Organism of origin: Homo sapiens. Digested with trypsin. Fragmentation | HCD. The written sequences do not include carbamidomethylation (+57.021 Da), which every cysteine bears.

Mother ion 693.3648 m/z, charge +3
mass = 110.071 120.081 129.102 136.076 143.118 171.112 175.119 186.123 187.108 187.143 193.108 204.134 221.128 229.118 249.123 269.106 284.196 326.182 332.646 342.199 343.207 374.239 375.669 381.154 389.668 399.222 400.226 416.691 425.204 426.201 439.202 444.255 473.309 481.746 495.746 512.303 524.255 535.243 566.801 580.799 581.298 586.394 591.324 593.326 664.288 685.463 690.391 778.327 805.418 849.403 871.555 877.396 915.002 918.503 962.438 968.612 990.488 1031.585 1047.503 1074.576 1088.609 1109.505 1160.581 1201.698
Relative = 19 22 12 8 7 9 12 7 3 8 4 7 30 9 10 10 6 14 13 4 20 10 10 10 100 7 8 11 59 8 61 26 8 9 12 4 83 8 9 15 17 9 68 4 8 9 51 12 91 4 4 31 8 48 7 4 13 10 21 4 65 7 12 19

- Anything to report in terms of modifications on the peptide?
  Yes, it has deamidation on N6.

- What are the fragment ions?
  - y1 +R, 175.119
- y3 +PA, 343.207
- y4 +T, 444.255
- y5 +F, 591.324
- y6 +V, 690.391
- y7 +D, 805.418
- y8 +L, 918.503
- y9 +L, 1031.585
- y10 +G, 1088.609
- y11 +I, 1201.698
- b2 +HM, 269.106
- b6, 778.327
- b6++, 389.668
- b7 +V, 877.396
- b7++, 439.202
- b8 +I, 990.488
- b8++, 495.746
- b9 +G, 1047.503
- b9++, 524.255
- b10 +L, 1160.581
- b10++, 580.799
- y3-NH3, 326.182
- b6-NH3++, 381.154
- a7, 849.403
- internal IG-CO, 143.118
- internal IG, 171.112
- internal FT-CO, 221.128
- internal LD, 229.118
- internal FT, 249.123
- internal IGL, 284.196
- internal LLD, 342.199
- internal GLLD, 399.222
- H immonium, 110.071
- F immonium, 120.081
- b10++ M+1, 581.298

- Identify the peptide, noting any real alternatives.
  HMKHEN[Deamidated]VIGLLDVFTPAR
Assignment confidence: secure, 99%

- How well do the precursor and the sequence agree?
  Referenced to the computed m/z of 693.3666, the error is -2.6 ppm.

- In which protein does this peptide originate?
  Mitogen-activated protein kinase 14 (MAPK14, Q16539), residues 77 to 94.

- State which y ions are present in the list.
  y1, y3, y4, y5, y6, y7, y8, y9, y10 and y11.

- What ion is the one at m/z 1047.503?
  You are looking at b9 at m/z 1047.503, which corresponds to the first 9 residues (HMKHENVIG), charge 1+.